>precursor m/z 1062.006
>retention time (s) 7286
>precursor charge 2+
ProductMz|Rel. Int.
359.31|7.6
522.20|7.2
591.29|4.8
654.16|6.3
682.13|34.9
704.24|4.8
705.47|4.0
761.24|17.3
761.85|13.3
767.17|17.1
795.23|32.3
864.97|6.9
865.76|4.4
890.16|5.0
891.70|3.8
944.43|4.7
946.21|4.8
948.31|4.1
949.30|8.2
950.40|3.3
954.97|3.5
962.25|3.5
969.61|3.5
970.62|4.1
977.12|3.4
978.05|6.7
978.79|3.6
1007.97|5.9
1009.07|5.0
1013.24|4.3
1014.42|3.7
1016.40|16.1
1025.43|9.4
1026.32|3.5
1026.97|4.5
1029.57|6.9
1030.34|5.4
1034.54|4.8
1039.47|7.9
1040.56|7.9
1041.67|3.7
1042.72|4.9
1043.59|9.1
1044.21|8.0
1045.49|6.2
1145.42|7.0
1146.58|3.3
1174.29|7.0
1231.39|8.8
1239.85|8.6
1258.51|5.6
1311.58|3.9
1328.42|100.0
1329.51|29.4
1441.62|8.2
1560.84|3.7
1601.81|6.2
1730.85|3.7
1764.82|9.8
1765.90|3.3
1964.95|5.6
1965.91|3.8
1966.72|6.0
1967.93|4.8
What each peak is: 1174.29 y12, 1231.39 y13, 1328.42 y14, 1441.62 y15, 1764.82 y17, 522.20 b2, 682.13 b3, 795.23 b4, 949.30 b6, 1145.42 b8, 1258.51 b9, 1311.58 y14-NH3, 654.16 a3, 767.17 a4, 950.40 b6 isotope, 1146.58 b8 isotope, 1329.51 y14 isotope, 1765.90 y17 isotope
Best match: (tmt)-EYC(cam)LPGPVLC(cam)AAC(cam)GGGGR (very high, 99%)
Modified residues: a TMT 6/10/11-plex tag on the N-terminus, carbamidomethylation on C3, carbamidomethylation on C10 and carbamidomethylation on C13
Matched intensity: 52%
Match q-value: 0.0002
From protein: Fanconi anemia core complex-associated protein 100 (FAAP100, Q0VG06)
Residues: 340-357
Protein's organism: Homo sapiens
Observed mass: 2121.997 Da

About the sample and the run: This sample is of Homo sapiens origin. Sample conditions: run type: fraction series; material: hiPSC-derived pancreatic endocrine cells and adult pancreatic islets (mixed in TMT pool); extract: basic pH reversed-phase peptide fraction. The proteins underwent trypsin digestion. Fragmentation by CID; spectra measured on Orbitrap Fusion. The fragment scans are low resolution (about ±0.5 m/z).